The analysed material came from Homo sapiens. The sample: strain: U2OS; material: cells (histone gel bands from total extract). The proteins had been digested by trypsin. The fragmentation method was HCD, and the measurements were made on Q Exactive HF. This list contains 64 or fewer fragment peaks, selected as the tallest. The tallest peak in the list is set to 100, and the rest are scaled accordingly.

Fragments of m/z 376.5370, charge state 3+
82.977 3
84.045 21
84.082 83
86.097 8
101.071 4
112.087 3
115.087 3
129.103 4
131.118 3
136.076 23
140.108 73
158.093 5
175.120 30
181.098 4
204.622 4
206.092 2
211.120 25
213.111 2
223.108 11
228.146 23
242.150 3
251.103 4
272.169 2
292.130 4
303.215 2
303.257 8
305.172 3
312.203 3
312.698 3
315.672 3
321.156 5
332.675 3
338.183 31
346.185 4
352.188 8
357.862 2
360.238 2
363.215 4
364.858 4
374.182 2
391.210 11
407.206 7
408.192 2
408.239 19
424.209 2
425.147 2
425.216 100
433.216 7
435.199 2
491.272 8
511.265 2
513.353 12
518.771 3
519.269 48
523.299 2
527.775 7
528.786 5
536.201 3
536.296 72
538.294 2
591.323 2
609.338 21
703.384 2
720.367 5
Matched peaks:
y3: 425.216
b4: 519.269
y2: 338.183
y1: 175.120
b2-NH3: 211.120
b2: 228.146
Imm-Y: 136.076
y4: 609.338
Imm-Q-NH3: 84.045
b3: 391.210
SY-CO internal: 223.108
a4: 491.272
y3-H2O: 407.206
y7++: 528.786
y1-NH3: 158.093
y2-NH3: 321.156
y5-NH3: 720.367
YQ internal: 292.130
Imm-Q: 101.071
a3: 363.215
SY internal: 251.103
y4++: 305.172
Imm-R-NH3: 112.087
y3++: 213.111
y3-NH3: 408.192
y4-H2O: 591.323
b5: 703.384
b3-NH3: 374.182
Suggested sequence: ARYQK[+56.0262]SYR (high, 90%)
Intensity explained: 53%
Backbone bonds with an ion: 7 of 7
Protein's organism: Homo sapiens
Neutral mass: 1126.589 Da